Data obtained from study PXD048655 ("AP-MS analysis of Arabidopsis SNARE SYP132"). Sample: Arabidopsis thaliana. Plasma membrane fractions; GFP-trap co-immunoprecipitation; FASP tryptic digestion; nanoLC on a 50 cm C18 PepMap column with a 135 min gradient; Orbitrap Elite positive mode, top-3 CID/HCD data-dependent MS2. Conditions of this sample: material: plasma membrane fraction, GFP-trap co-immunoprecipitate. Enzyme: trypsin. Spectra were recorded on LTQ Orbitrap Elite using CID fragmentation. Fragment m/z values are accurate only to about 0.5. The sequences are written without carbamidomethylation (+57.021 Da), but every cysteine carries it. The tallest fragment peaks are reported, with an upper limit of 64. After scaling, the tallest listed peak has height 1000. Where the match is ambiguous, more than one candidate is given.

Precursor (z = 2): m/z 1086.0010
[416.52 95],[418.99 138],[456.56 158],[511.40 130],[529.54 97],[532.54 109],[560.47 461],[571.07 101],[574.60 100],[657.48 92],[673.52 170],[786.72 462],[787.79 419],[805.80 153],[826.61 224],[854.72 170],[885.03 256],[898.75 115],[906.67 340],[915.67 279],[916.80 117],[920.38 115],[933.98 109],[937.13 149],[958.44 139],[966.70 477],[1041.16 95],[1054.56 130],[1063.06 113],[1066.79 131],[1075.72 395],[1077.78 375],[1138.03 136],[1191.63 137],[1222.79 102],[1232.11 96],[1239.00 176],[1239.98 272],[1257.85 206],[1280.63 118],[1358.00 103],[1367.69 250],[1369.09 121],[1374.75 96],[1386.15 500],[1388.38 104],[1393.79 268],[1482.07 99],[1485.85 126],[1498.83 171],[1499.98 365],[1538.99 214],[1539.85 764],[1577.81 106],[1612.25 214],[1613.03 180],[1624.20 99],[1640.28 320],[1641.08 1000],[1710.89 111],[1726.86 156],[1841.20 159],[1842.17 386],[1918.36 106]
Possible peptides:
* [-17.0265]-QEYKTGNECYELLNDLAK (firm)
Chemical formula: C94H143N23O34S
Error: -0.6 ppm
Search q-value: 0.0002
Fragment assignments:
[416.52 95] <unassigned>,[418.99 138] <unassigned>,[456.56 158] <unassigned>,[511.40 130] <unassigned>,[529.54 97] <unassigned>,[532.54 109] <b4>,[560.47 461] <y5>,[571.07 101] <unassigned>,[574.60 100] <unassigned>,[657.48 92] <unassigned>,[673.52 170] <y6 or b6-17>,[786.72 462] <y7>,[787.79 419] <unassigned>,[805.80 153] <unassigned>,[826.61 224] <unassigned>,[854.72 170] <unassigned>,[885.03 256] <unassigned>,[898.75 115] <y8-17>,[906.67 340] <unassigned>,[915.67 279] <y8 or b8-18>,[916.80 117] <unassigned>,[920.38 115] <unassigned>,[933.98 109] <unassigned>,[937.13 149] <unassigned>,[958.44 139] <unassigned>,[966.70 477] <unassigned>,[1041.16 95] <unassigned>,[1054.56 130] <unassigned>,[1063.06 113] <unassigned>,[1066.79 131] <unassigned>,[1075.72 395] <b9-18>,[1077.78 375] <unassigned>,[1138.03 136] <unassigned>,[1191.63 137] <unassigned>,[1222.79 102] <unassigned>,[1232.11 96] <unassigned>,[1239.00 176] <y10>,[1239.98 272] <unassigned>,[1257.85 206] <unassigned>,[1280.63 118] <unassigned>,[1358.00 103] <unassigned>,[1367.69 250] <y11 or b11-18>,[1369.09 121] <unassigned>,[1374.75 96] <unassigned>,[1386.15 500] <unassigned>,[1388.38 104] <unassigned>,[1393.79 268] <unassigned>,[1482.07 99] <y12>,[1485.85 126] <unassigned>,[1498.83 171] <b12>,[1499.98 365] <unassigned>,[1538.99 214] <y13>,[1539.85 764] <unassigned>,[1577.81 106] <unassigned>,[1612.25 214] <unassigned>,[1613.03 180] <unassigned>,[1624.20 99] <unassigned>,[1640.28 320] <unassigned>,[1641.08 1000] <unassigned>,[1710.89 111] <unassigned>,[1726.86 156] <unassigned>,[1841.20 159] <b15>,[1842.17 386] <unassigned>,[1918.36 106] <unassigned>